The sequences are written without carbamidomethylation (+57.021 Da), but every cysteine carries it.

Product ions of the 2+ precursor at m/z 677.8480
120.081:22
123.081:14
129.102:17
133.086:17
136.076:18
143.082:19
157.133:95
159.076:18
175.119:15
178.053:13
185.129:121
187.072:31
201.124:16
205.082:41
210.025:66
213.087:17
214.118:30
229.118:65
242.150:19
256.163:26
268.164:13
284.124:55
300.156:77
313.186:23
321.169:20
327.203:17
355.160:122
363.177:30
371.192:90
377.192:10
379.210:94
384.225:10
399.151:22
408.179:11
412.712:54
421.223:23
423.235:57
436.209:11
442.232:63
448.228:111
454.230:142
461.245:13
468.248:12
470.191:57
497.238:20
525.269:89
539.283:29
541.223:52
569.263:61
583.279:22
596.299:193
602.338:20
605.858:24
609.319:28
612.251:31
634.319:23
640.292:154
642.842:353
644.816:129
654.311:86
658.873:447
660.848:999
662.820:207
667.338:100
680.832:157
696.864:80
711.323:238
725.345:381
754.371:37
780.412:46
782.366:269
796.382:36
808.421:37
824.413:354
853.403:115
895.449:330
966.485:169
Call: ALADPDAAVAAALDA, 0.99
PTMs: none | Molecular formula: C58H95N15O22 | Theoretical neutral mass: 1353.6776 Da | Share of listed intensity explained: 34% | Bonds covered: 11 of 14 | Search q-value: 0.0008 | From protein: Uncharacterized protein (CHLRE_09g405500v5, A0A2K3DF70) | Residues: 150-164 | Species: Chlamydomonas reinhardtii | Precursor neutral mass: 1353.681 Da | Termini: one end was not made by the enzyme | Order not fixed by the main ion series: A1-L2, A12-L13, D14-A15
Peak assignments:
  157.133 a(2)
  185.129 b(2)
  187.072 y(2)-H2O
  205.082 y(2)
  214.118 AAA internal
  242.150 AAV internal
  256.163 b(3)
  284.124 ADP internal
  300.156 y(3)-H2O
  313.186 AAVA internal
  327.203 AAAL internal
  355.160 PDAA internal
  371.192 b(4)
  399.151 ADPD internal
  442.232 y(5)-H2O
  454.230 PDAAV internal
  468.248 b(5)
  525.269 PDAAVA internal
  583.279 b(6)
  654.311 b(7)
  725.345 b(8)
  824.413 b(9)
  895.449 b(10)
  966.485 b(11)

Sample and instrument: The sample was sourced from Chlamydomonas reinhardtii. Sample details: material: isolated lipid droplets; treatment: nitrogen starvation; genotype: wild type. Proteins were cut into peptides with trypsin. The spectra were recorded on Q Exactive HF.